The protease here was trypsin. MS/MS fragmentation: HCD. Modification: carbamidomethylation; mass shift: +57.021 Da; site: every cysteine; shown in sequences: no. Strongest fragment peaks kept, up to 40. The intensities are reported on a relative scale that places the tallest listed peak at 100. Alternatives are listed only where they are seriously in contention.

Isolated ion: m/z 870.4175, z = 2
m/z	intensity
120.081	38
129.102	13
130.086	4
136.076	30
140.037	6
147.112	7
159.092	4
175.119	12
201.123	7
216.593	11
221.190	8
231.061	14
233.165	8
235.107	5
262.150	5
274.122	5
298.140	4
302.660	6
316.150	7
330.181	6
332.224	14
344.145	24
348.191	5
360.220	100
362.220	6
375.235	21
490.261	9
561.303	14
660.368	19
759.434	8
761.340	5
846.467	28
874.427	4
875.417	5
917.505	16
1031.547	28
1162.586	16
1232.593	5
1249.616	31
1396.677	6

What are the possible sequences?
DDLFSMNASVVADLSR
How sure: 99%

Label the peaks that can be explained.
175.119: y(1)
262.150: y(2)
375.235: y(3)
490.261: y(4)
561.303: y(5)
660.368: y(6)
759.434: y(7)
846.467: y(8)
917.505: y(9)
1031.547: y(10)
1162.586: y(11)
1249.616: y(12)
1396.677: y(13)
231.061: b(2)
344.145: b(3)
1232.593: y(12)-NH3
316.150: a(3)
201.123: LS internal
235.107: FS internal
330.181: LFS-H2O internal
348.191: LFS internal
120.081: F immonium

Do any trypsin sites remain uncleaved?
No, none.

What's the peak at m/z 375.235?
The peak at m/z 375.235 is y(3): the last 3 residues (LSR), charge 1+.

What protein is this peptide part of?
Malate dehydrogenase (EmuJ_001185100, A0A068Y1E9), residues 112 to 127; number of other genes with the same peptide: 1.